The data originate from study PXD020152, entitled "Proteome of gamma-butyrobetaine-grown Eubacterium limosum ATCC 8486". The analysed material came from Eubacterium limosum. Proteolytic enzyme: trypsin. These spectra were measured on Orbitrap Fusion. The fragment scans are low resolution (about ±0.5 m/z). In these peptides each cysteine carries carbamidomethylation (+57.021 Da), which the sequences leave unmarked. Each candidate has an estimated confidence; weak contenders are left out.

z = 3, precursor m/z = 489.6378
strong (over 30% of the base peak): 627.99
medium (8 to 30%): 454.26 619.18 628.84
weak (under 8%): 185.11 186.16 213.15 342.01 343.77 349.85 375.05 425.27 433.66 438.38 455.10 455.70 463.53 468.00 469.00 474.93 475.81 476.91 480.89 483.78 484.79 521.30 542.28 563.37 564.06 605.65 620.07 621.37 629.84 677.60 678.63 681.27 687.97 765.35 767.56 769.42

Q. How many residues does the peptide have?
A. Its length is 13 residues.

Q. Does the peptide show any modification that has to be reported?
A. No reportable modification.

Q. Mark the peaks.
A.
349.85: y6^2
563.37: y10^2
627.99: y11^2 +E
677.60: y12^2 +V
213.15: b2 +LV
769.42: b7
185.11: a2
619.18: y11-H2O^2 or y11-NH3^2

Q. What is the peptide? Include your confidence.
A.
1. LVETKPTPILSIR, high

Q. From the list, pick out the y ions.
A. y6, y10, y11 and y12.

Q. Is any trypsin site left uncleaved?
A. Zero missed sites.

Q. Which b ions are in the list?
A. b2 and b7.